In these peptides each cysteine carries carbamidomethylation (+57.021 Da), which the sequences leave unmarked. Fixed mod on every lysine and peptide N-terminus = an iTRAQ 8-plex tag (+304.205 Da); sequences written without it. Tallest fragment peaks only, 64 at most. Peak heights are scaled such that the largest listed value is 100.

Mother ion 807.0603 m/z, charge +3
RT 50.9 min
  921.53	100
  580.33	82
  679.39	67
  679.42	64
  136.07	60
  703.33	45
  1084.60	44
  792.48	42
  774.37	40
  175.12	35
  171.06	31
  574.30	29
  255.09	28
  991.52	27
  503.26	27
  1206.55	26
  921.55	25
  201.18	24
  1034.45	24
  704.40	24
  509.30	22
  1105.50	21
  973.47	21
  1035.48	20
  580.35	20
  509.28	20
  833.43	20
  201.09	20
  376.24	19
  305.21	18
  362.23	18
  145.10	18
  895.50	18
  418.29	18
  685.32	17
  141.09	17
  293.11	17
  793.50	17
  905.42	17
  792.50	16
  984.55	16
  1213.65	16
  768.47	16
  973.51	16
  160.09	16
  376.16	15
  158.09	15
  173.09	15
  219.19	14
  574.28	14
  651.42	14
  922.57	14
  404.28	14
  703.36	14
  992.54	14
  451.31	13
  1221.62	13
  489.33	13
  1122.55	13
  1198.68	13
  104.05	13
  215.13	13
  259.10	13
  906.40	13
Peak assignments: 175.12 y1; 503.26 y4; 574.30 y5; 703.33 y6; 774.37 y7; 905.42 y8; 1034.45 y9; 1105.50 y10; 1206.55 y11; 362.23 b1; 509.30 b2; 580.33 b3; 679.42 b4; 792.50 b5; 921.53 b6; 1084.60 b7; 1213.65 b8; 685.32 y6-H2O; 145.10 int TA-CO; 173.09 int TA; 201.09 int AE; 293.11 int EY; 104.05 imm(M); 136.07 imm(Y)
Hits:
#1 GFAVLEYETAEMAEAAQER	99%
Mods: only the fixed ones
Molecular formula: C98[13C]7H163N26[15N]O36S
Theoretical neutral mass: 2418.1680 Da
Precursor mass error: -3.7 ppm
Bond coverage: 16 of 18
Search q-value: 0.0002
Measured neutral mass: 2418.159 Da
Residues whose order the peaks leave open: A16-E18

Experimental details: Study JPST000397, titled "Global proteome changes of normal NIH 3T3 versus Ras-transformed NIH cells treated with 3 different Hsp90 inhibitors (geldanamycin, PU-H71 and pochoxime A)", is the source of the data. Taxon: Mus musculus. Digestion of the proteins employed trypsin. The peptides were measured on TripleTOF 5600.